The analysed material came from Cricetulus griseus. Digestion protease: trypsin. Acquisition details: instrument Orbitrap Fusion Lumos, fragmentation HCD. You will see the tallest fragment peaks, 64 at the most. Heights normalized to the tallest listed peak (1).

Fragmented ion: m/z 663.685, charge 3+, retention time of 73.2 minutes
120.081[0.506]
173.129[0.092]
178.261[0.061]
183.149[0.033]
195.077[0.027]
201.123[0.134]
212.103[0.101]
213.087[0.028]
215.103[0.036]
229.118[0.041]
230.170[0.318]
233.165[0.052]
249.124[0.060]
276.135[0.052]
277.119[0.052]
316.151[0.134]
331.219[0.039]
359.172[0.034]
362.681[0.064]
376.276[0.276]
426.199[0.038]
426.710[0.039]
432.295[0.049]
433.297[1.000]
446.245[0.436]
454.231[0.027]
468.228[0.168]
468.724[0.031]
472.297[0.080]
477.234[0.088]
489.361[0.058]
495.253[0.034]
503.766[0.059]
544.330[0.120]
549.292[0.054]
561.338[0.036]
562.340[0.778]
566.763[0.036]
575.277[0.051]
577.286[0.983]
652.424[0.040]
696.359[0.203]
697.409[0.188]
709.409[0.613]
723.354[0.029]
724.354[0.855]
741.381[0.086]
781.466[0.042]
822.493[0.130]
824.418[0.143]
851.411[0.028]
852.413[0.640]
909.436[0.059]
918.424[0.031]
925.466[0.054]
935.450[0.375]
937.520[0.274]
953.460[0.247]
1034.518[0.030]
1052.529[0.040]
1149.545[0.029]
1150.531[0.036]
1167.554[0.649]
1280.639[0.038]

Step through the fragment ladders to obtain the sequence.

The precursor at m/z 663.685, charge 3+, has a neutral mass of 1988.033 Da.

Start at 19.018 (water plus a proton) and follow the y series from the C-terminus:
y1 376.276: +357.258 = K(+229.16)
y2 433.297: +57.021 = G
y3 562.340: +129.043 = E
y4 709.409: +147.069 = F
y5 822.493: +113.084 = L/I
y6 937.520: +115.027 = D
From the end of the y ladder to the whole peptide (MH+): 1051.52 = an unassigned stretch

In the b series, reading runs from the N-terminus and begins at a proton (1.007):
b1 331.219: +330.212 = T with the terminal +229.16
b2 446.245: +115.026 = D
b3 577.286: +131.041 = M
b4 724.354: +147.068 = F
b5 852.413: +128.059 = Q
b6 953.460: +101.047 = T
b7 1052.529: +99.069 = V
b8 1167.554: +115.025 = D
b9 1280.639: +113.085 = L/I

The match is the peptide [TMT6plex]-TDMFQTVDLFEGK[TMT6plex]. Its calculated mass is 1988.033 Da. Caveat: nothing in these steps tells L from I.

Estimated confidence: very high, 99%
Annotated peaks: 120.081 [imm F]; 173.129 [TV-CO internal]; 201.123 [TV internal]; 215.103 [VD internal]; 229.118 [DL internal]; 230.170 [intact tag]; 249.124 [FE-CO internal]; 276.135 [FQ internal]; 277.119 [FE internal]; 316.151 [TVD internal]; 331.219 [b1]; 376.276 [y1]; 433.297 [y2]; 446.245 [b2]; 544.330 [y3-H2O]; 549.292 [a3]; 562.340 [y3]; 577.286 [b3]; 696.359 [a4]; 709.409 [y4]; 724.354 [b4]; 822.493 [y5]; 824.418 [a5]; 852.413 [b5]; 925.466 [a6]; 935.450 [b6-H2O]; 937.520 [y6]; 953.460 [b6]; 1034.518 [b7-H2O]; 1052.529 [b7]; 1149.545 [b8-H2O]; 1150.531 [b8-NH3]; 1167.554 [b8]; 1280.639 [b9]